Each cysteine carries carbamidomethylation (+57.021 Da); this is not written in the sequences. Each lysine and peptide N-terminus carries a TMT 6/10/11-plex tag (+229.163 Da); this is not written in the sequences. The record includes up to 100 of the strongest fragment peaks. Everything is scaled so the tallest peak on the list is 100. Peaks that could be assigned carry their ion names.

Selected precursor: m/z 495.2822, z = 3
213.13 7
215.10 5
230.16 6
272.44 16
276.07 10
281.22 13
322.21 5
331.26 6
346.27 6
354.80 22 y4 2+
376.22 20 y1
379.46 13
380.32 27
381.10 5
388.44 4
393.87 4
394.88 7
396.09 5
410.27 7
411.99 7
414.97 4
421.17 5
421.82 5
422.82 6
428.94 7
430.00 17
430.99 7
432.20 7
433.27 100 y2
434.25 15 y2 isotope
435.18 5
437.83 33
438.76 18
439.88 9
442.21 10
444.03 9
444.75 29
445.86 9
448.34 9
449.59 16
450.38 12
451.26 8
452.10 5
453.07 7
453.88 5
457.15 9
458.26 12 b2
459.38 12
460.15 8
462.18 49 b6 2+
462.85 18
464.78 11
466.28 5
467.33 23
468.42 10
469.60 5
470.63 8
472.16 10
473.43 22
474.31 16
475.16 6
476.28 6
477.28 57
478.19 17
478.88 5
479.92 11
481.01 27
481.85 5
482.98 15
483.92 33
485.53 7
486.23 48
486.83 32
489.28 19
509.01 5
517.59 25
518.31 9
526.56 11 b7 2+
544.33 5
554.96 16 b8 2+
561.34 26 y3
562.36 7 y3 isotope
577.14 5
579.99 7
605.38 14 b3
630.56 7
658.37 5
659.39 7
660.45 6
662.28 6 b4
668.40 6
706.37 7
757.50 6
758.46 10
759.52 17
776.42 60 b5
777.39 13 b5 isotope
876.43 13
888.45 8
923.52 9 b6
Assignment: LDFGNFQGK (99%)
Modified residues: only the fixed ones | Molecular formula: C63[13C]8H108N14[15N]2O18 | Calculated mass: 1482.8237 Da | Cleavages seen: 7 of 8 | Precursor neutral mass: 1482.825 Da

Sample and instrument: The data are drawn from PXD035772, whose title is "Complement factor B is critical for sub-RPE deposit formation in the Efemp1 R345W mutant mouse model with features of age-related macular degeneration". The biological source of the sample is Mus musculus. The study tests whether alternative complement pathway factor B (Cfb) is needed for sub-RPE deposit formation in Efemp1 R345W knock-in mice, a model with features of age-related macular degeneration. Eye proteomes from aged mice of different genotypes were compared by TMT11 multiplexed quantitative proteomics. All runs are fractions of one pooled labelled sample. Whole eyes minus lens; reduction, alkylation, ethanol-chloroform precipitation, trypsin digestion, TMT11 labelling, pooled, high-pH reversed-phase fractionation into 12 fractions, SPS-MS3 on Orbitrap Fusion Lumos. The proteins had been digested by trypsin. Instrument: Orbitrap Fusion Lumos, CID. Expect fragment mass errors of up to 0.5 m/z.